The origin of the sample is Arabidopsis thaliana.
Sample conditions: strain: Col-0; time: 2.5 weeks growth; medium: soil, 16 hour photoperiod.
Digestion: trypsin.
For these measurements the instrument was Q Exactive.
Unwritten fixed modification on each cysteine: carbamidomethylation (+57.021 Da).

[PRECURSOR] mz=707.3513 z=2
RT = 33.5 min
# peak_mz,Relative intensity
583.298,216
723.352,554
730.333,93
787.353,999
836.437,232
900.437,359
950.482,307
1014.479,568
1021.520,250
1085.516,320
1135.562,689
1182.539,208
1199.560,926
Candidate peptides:
1. TINANIGM[Oxidation]FGTMK, 0.90
2. TINANIGMFGTM[Oxidation]K, 0.10
Too few site-determining ions to place the modification firmly.
PTMs: oxidation on M8; Molecular formula: C60H100N16O19S2; Mass error: +6.2 ppm; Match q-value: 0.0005; Organism: Arabidopsis thaliana; Stretches of unproven order: T1-I2, F9-K13
Explained peaks (best match): y5 (583.298), y6 (730.333), y7 (787.353), y8 (900.437), y9 (1014.479), y10 (1085.516), y11 (1199.560), y7-CH4SO (723.352), y8-CH4SO (836.437), y9-CH4SO (950.482), y10-CH4SO (1021.520), y11-CH4SO (1135.562), y11-NH3 (1182.539)